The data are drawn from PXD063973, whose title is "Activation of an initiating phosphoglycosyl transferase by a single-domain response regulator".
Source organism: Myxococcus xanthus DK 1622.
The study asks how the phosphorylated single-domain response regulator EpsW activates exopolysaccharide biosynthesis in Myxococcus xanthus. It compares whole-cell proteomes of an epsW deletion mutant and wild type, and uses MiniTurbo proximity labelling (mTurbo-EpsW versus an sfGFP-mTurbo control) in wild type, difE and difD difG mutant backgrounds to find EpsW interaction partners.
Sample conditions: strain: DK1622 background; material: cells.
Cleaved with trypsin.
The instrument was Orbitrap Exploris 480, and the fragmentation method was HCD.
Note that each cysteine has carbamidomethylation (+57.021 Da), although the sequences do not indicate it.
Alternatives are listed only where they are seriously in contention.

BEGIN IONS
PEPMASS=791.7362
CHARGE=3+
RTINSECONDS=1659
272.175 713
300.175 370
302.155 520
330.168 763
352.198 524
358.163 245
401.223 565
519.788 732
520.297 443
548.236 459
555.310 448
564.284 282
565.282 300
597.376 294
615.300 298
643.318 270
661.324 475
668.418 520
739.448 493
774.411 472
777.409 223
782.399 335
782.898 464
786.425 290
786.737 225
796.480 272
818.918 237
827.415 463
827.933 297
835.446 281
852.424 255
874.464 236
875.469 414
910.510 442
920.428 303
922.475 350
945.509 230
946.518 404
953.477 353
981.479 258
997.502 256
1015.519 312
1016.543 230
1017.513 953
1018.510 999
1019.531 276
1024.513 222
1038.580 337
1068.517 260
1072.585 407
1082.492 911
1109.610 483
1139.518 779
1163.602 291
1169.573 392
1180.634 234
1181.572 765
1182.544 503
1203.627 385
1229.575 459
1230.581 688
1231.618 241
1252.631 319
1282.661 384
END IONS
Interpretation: LLRDVAAGNQASGDTTTLEDLNV
Estimated confidence: good
Other contenders: none
Calculated monoisotopic mass: 2372.1819 Da; Error: +2.0 ppm; Share of listed intensity explained: 17%; Bonds covered: 7 of 22; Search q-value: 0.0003; Protein: Acetyl-coenzyme A synthetase (acsA, Q1D984); Position in protein: 627-649; Neutral mass: 2372.187 Da; Peptide ends: one end was not made by the enzyme
Marked peaks: 519.788 b10^2+; 555.310 b11^2+; 597.376 b5; 668.418 b6; 739.448 b7; 796.480 b8; 827.415 b17-18^2+; 910.510 b9; 1038.580 b10; 1109.610 b11